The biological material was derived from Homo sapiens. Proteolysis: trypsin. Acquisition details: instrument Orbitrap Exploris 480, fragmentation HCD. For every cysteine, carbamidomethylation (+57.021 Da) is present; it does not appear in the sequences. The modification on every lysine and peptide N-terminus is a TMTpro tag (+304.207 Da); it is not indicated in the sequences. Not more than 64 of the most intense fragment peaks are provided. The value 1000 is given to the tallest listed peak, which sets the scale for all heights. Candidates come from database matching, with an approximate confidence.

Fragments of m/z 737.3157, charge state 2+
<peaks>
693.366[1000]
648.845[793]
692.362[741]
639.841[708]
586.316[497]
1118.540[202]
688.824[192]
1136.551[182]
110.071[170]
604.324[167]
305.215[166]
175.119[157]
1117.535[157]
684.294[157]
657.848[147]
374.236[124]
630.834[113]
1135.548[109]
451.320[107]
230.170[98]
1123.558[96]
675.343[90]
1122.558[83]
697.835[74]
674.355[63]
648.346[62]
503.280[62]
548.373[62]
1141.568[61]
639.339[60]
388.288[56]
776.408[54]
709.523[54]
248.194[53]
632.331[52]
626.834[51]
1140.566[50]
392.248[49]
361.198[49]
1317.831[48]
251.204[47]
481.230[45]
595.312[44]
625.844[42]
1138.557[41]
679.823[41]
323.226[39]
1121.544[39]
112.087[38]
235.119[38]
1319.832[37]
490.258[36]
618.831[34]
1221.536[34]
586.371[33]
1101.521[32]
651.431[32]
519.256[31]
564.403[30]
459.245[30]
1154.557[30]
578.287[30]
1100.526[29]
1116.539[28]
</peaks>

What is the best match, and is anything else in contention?
S(+79.97)ET(+79.97)PPHWR
Match probability: 0.99
Not ruled out: none in contention

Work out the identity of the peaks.
immonium H at 110.07, immonium R-NH3 at 112.09, y1 at 175.12, tag ion at 305.22, y2 at 361.20, y3-NH3 at 481.23, b2-H3PO4 at 503.28, y4-NH3 at 578.29, y4 at 595.31, y5-NH3 at 675.34, b3-H3PO4 at 684.29, y5 at 692.36

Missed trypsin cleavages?
No.

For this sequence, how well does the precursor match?
The error is -0.5 ppm, given a calculated m/z of 737.3160.

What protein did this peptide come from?
Peptidyl-prolyl cis-trans isomerase G (PPIG, Q13427), residues 356 to 363.